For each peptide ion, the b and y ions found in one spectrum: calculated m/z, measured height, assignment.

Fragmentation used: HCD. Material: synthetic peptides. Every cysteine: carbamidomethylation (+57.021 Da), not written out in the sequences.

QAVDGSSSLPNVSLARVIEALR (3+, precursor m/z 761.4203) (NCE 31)
175.119	9	y1
200.103	26	b2
299.171	18	b3
359.240	7	y3
414.198	4	b4
520.832	1	y9 2+
564.348	3	y10 2+
613.883	1	y11 2+
670.904	2	y12 2+
719.430	79	y13 2+
775.972	14	y14 2+
819.489	38	y15 2+
863.005	49	y16 2+
897.989	2	b18 2+
906.521	29	y17 2+
935.031	81	y18 2+
962.510	1	b19 2+
992.545	100	y19 2+
998.029	2	b20 2+
1042.079	55	y20 2+
1077.598	8	y21 2+

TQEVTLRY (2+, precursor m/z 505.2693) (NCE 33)
182.081	26	y1
230.114	37	b2
338.182	6	y2
359.156	10	b3
451.266	8	y3
552.314	34	y4
651.382	32	y5
780.425	100	y6
828.457	3	b7
908.484	3	y7

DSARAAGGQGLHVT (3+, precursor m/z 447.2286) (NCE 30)
110.071	63	imm H
120.066	29	y1
203.066	36	b2
215.606	8	b4 2+
219.134	13	y2
251.124	10	b5 2+
274.103	1	b3
286.643	10	b6 2+
315.154	9	b7 2+
327.682	8	y6 2+
343.664	10	b8 2+
356.193	67	y3
407.694	3	b9 2+
430.204	20	b4
436.204	5	b10 2+
469.277	14	y4
501.242	28	b5
526.298	100	y5
533.791	12	y11 2+
569.310	56	y12 2+
572.279	58	b6
612.826	20	y13 2+
629.300	51	b7
654.357	9	y6
686.322	73	b8
711.378	13	y7
768.400	19	y8
814.380	5	b9
839.437	3	y9
871.402	6	b10
984.486	7	b11

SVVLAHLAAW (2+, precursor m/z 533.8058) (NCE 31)
187.108	100	b2
205.097	85	y1
276.134	44	y2
286.176	32	b3
399.260	4	b4
440.756	8	y8 2+
460.255	4	y4
470.297	4	b5
597.314	15	y5
607.356	17	b6
668.352	26	y6
720.440	24	b7
781.436	39	y7
791.477	43	b8
862.515	50	b9
880.504	75	y8

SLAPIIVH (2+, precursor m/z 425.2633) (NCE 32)
156.077	59	y1
201.123	100	b2
255.145	50	y2
272.160	10	b3
289.687	69	y5 2+
368.229	32	y3
481.313	20	y4
578.366	36	y5
649.403	20	y6